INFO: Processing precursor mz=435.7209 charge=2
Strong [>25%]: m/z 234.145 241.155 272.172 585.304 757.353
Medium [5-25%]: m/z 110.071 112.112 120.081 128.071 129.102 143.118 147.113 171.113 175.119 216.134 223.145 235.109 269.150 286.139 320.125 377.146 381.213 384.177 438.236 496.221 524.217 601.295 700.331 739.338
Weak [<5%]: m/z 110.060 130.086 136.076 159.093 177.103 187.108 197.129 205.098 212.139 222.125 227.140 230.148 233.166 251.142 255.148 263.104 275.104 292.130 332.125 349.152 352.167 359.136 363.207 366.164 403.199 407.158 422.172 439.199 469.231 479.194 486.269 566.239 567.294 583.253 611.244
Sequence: LGDFGFSK
Chance of being right: 0.99
Mods: none
Mass error: -1.2 ppm
Intensity explained: 52%
Measured neutral mass: 869.427 Da
Stretches of unproven order: none
Annotated peaks: y1 = 147.113; y2 = 234.145; y3 = 381.213; y4 = 438.236; y5 = 585.304; y6 = 700.331; y7 = 757.353; b2 = 171.113; b3 = 286.139; y1-H2O = 129.102; y1-NH3 = 130.086; y2-H2O = 216.134; y3-H2O = 363.207; y5-H2O = 567.294; y7-H2O = 739.338; a2 = 143.118; internal-FG-CO = 177.103; internal-FG = 205.098; internal-FS = 235.109; internal-DF = 263.104; internal-GFS = 292.130; internal-GDF = 320.125; internal-FGF = 352.167; internal-GDFG = 377.146; internal-FGFS = 439.199; imm(F) = 120.081

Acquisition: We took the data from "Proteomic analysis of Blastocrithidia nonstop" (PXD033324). The sample: organism: Blastocrithidia nonstop; strain: p57; material: cells; extract: tryptic peptides (FASP). The protease used was trypsin. Setup: LTQ Orbitrap Elite, HCD.